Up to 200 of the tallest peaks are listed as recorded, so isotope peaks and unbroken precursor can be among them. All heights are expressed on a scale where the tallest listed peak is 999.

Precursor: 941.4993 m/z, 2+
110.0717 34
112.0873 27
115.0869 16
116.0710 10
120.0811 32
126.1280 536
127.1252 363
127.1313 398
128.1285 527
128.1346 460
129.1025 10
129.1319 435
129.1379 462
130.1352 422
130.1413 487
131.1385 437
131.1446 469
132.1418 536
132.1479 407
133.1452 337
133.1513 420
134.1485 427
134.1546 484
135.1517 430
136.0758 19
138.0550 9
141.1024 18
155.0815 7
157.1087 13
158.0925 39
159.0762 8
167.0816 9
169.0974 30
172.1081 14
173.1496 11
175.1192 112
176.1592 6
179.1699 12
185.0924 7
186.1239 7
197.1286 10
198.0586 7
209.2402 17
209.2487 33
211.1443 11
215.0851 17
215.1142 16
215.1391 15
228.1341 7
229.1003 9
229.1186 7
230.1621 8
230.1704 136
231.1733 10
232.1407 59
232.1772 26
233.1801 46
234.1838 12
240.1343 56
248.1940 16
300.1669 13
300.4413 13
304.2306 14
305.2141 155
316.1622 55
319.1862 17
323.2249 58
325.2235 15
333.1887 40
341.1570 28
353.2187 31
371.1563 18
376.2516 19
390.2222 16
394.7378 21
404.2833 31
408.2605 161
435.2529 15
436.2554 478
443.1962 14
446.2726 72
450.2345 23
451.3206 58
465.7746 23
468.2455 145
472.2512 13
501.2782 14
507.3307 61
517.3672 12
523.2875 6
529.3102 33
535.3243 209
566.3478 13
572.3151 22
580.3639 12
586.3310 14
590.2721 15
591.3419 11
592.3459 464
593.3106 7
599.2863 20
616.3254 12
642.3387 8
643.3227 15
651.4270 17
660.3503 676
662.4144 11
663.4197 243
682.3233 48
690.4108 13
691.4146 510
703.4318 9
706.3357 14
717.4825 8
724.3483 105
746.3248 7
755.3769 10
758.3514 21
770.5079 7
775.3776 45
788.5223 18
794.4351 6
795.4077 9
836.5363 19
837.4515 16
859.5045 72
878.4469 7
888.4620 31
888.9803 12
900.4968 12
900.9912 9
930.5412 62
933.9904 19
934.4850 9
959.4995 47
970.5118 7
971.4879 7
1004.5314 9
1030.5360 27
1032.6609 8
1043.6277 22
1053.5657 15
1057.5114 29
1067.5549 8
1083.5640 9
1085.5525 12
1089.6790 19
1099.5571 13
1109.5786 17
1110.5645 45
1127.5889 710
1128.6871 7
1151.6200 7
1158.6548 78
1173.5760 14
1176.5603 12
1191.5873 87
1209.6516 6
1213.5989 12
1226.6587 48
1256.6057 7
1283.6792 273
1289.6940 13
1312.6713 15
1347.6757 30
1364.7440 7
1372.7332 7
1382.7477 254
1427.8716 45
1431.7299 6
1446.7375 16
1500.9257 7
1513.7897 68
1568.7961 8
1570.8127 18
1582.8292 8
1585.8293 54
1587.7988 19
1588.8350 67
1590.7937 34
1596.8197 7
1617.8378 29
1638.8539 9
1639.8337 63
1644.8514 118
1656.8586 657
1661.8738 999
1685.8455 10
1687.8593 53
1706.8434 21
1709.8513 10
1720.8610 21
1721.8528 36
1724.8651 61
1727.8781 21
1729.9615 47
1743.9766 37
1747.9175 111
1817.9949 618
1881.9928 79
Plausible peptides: {"[TMTpro]-MVGVPAALDM[Oxidation]MLTGR": "65%", "[TMTpro]-MVGVPAALDMM[Oxidation]LTGR": "30%"}
Positional isomers that this scan does not fully resolve.
Measured neutral mass: 1880.984 Da
Fragment matches under the best match: 112.0873 Imm-R-17, 126.1280 reporter, 127.1252 reporter, 127.1313 reporter, 128.1285 reporter, 128.1346 reporter, 129.1319 reporter, 129.1379 reporter, 130.1352 reporter, 130.1413 reporter, 131.1385 reporter, 131.1446 reporter, 132.1418 reporter, 132.1479 reporter, 133.1452 reporter, 133.1513 reporter, 134.1485 reporter, 134.1546 reporter, 135.1517 reporter, 157.1087 y1-18, 158.0925 y1-17, 175.1192 y1, 215.1142 y2-17, 232.1407 y2, 240.1343 int(PAA), 305.2141 intact tag, 316.1622 y3-17, 333.1887 y3, 353.2187 int(VGVP), 408.2605 a1, 436.2554 b1, 446.2726 y4, 468.2455 int(PAALD), 507.3307 a2, 535.3243 b2, 592.3459 b3, 660.3503 y6-64, 663.4197 a4, 691.4146 b4, 706.3357 y6-18, 724.3483 y6, 775.3776 y7-64, 859.5045 b6, 888.4620 y8-64, 930.5412 b7, 959.4995 y9-64, 1030.5360 y10-64, 1043.6277 b8, 1127.5889 y11-64, 1158.6548 b9, 1173.5760 y11-18, 1191.5873 y11, 1226.6587 y12-64, 1283.6792 y13-64, 1347.6757 y13, 1372.7332 b11-64, 1382.7477 y14-64, 1446.7375 y14, 1881.9928 precursor

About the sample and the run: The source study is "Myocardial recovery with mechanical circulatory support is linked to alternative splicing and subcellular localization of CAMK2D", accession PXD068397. Biological source: Homo sapiens. Proteolytic enzyme: trypsin. Instrument used: Q Exactive HF-X. The peak lists were processed by MaxQuant, which moves fragments of known charge to their 1+ m/z.